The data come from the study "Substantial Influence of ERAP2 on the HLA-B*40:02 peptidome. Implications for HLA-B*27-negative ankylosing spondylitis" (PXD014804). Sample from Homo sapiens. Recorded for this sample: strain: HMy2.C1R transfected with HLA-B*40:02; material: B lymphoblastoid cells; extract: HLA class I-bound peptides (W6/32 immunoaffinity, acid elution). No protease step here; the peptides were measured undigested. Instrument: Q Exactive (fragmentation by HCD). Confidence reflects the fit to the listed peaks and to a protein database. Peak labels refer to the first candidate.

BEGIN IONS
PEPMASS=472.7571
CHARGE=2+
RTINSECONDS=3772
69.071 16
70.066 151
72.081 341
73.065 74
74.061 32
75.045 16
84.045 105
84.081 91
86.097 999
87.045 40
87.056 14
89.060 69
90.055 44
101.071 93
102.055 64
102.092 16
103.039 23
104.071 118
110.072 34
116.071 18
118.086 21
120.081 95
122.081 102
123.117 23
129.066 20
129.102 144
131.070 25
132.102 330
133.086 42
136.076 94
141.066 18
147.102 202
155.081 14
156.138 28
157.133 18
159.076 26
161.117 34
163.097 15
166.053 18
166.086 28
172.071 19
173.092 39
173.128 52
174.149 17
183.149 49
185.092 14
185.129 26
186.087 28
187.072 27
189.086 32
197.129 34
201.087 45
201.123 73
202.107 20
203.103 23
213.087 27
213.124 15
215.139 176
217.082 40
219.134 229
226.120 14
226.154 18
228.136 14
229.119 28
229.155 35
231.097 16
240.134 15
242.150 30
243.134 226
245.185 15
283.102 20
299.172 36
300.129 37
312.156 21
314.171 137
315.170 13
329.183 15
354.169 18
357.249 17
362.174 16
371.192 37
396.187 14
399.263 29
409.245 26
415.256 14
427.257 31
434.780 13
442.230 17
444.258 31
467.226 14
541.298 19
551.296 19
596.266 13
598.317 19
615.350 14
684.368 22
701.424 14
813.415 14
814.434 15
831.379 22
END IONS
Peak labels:
y1 132.102
y2 219.134
b2 243.134
b3 314.171
b4 427.257
b5 541.298
b6 598.317
b8 813.415
y2-H2O 201.123
y3-H2O 329.183
y7-H2O 684.368
b4-H2O 409.245
a2 215.139
a4 399.263
internal AI-CO 157.133
internal NG 172.071
internal EA-CO 173.092
internal AI 185.129
internal GQ 186.087
internal EA 201.087
internal IN 228.136
internal AIN 299.172
internal NGQ 300.129
immonium E-H2O 84.045
immonium L/I 86.097
immonium N 87.056
immonium Q 101.071
immonium E 102.055
ID: IEAINGQSL - very high
Elemental formula: C40H69N11O15
Calculated mass: 943.4975 Da
Intensity explained: 50%
Taxon: Homo sapiens
Residues whose order the peaks leave open: I1-E2